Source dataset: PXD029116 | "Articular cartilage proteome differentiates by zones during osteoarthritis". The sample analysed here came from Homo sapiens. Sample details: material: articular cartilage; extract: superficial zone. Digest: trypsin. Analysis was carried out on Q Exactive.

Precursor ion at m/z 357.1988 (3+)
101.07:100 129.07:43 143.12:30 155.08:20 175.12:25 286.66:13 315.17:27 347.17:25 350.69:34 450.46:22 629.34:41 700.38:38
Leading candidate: GAAGIAGPKGDR
P(correct): 0.99
Molecular formula: C44H76N16O15
Matched intensity: 88%
Fragment assignments: {"101.07": "a2", "129.07": "b2", "155.08": "internal GP", "175.12": "y1", "286.66": "y5++", "315.17": "y6++", "347.17": "y3", "350.69": "y7++", "629.34": "y6", "700.38": "y7"}